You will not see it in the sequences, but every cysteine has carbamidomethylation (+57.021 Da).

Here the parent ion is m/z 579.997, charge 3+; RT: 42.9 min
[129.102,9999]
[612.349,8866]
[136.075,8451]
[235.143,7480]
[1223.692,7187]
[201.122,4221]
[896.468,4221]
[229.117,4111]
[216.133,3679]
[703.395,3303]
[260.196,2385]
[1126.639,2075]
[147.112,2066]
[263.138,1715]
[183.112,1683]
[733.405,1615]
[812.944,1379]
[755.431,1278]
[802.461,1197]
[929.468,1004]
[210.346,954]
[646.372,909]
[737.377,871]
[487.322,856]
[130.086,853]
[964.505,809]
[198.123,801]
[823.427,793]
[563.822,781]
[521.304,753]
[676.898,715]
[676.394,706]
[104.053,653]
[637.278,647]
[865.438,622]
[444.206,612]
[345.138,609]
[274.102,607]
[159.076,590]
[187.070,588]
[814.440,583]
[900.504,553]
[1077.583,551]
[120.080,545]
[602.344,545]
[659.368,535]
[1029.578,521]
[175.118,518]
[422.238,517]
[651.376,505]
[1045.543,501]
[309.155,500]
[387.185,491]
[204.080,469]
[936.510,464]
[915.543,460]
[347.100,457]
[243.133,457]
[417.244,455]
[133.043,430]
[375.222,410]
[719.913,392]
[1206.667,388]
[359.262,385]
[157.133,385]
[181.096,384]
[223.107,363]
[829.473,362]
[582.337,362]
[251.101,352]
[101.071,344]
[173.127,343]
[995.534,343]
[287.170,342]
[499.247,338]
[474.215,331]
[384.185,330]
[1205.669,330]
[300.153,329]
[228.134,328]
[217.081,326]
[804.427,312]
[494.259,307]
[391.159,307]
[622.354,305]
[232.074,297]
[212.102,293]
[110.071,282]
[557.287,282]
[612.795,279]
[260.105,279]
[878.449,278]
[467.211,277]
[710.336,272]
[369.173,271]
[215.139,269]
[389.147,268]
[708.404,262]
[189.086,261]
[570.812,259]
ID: IDASKPPNLVTDQVLK, probability 99%
Backbone bonds with an ion: 15 of 15 | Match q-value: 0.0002 | Source protein: Adenylate kinase (LOC116301898, A0A6P8IJK9) | Protein positions: 234-249 | Precursor neutral mass: 1736.969 Da | Order taken from the database: none
Peak identities: {"y1": 147.112, "y2": 260.196, "y3": 359.262, "y4": 487.322, "y5": 602.344, "y6": 703.395, "y7": 802.461, "y8": 915.543, "y9": 1029.578, "y10": 1126.639, "y10(2+)": 563.822, "y11": 1223.692, "y11(2+)": 612.349, "y12(2+)": 676.394, "y13(2+)": 719.913, "y14(2+)": 755.431, "y15(2+)": 812.944, "b2": 229.117, "b3": 300.153, "b4": 387.185, "b8": 823.427, "b9": 936.510, "y1-18": 129.102, "y1-17": 130.086, "y11-17": 1206.667, "y15-17(2+)": 804.427, "b4-18": 369.173, "a2": 201.122, "internal AS": 159.076, "internal DA": 187.070, "internal TD-28": 189.086, "internal SK-18": 198.123, "internal PN": 212.102, "internal SK": 216.133, "internal TD": 217.081, "internal NL": 228.134, "internal DAS": 274.102, "internal ASK": 287.170, "internal PPN": 309.155, "internal TDQ": 345.138, "internal PPNL": 422.238, "internal VTDQ": 444.206, "internal PPNLV": 521.304, "internal PPNLVT": 622.354, "imm. Q": 101.071, "y12(2+) M+1": 676.898}

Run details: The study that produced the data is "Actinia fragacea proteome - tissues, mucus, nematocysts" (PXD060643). The sample was sourced from Actinia fragacea. Recorded for this sample: extract: SDT buffer protein extract, trypsin digest. Peptides were produced with trypsin as the protease. Acquired on Q Exactive HF.